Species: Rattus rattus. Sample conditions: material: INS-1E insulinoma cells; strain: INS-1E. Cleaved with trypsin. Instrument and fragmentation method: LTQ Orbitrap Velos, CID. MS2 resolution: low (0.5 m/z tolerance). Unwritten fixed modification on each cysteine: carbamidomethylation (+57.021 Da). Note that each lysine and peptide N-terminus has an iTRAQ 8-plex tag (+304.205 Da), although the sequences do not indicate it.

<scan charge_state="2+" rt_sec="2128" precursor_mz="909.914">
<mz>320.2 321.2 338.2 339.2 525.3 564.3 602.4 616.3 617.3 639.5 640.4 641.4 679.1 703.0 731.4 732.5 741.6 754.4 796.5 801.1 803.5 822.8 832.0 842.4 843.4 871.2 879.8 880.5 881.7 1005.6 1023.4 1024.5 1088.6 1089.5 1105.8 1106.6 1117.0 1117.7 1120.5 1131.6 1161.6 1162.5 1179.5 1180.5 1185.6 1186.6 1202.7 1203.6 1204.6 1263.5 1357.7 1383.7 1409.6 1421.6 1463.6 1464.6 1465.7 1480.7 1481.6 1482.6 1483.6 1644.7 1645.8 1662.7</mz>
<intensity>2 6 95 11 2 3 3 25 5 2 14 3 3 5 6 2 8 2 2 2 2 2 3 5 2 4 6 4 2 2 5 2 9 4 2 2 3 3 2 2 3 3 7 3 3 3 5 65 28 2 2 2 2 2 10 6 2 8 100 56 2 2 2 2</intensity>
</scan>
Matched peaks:
- 338.2: y2+ +YR
- 616.3: y4+ +YD
- 731.4: y5+ +D
- 1023.4: y7+ +YE
- 1179.5: y8+ +R
- 525.3: b2+ +GY
- 640.4: b3+ +D
- 796.5: b4+ +R
- 1088.6: b6+ +YE
- 1203.6: b7+ +D
- 602.4: b7++
- 1481.6: b9+ +YD
- 320.2: y2-H2O+
- 321.2: y2-NH3+
- 842.4: y6-H2O+
- 1161.6: y8-H2O+
- 1162.5: y8-NH3+
- 1185.6: b7-H2O+
- 1463.6: b9-H2O+
- 617.3: y4+ isotope
- 641.4: b3+ isotope
- 732.5: y5+ isotope
- 1024.5: y7+ isotope
- 1089.5: b6+ isotope
- 1180.5: y8+ isotope
- 1204.6: b7+ isotope
- 1482.6: b9+ isotope
Possible peptides:
- GYDRYEDYDYR - almost certain, 99%
Explained intensity: 80% | Bond coverage: 6 of 10